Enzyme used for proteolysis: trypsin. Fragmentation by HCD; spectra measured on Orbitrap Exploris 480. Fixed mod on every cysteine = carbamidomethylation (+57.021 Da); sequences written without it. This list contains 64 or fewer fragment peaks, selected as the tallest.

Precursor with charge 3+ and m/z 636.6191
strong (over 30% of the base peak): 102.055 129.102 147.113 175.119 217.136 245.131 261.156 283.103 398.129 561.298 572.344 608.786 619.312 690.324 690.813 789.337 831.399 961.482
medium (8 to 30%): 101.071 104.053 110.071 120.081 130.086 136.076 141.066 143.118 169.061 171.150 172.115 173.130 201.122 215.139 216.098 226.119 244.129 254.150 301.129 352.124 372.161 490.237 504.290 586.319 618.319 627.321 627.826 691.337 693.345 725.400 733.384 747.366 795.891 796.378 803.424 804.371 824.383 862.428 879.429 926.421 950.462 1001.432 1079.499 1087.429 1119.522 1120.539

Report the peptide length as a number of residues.
Length: 16 residues.

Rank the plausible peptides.
EGNDLYHEM[Oxidation]IESNVNK (confident)

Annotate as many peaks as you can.
a1 102.055 | imm. M 104.053 | imm. H 110.071 | y1-H2O 129.102 | y1-NH3 130.086 | imm. Y 136.076 | y1 147.113 | b2-H2O 169.061 | y2-NH3 244.129 | y2 261.156 | b3-H2O 283.103 | b4-H2O 398.129 | y5 561.298 | y10(2+) 608.786 | y7 803.424 | y13(2+) 804.371 | y8 950.462 | y9 1079.499

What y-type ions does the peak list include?
y1, y2, y5, y7, y8, y9, y10 and y13.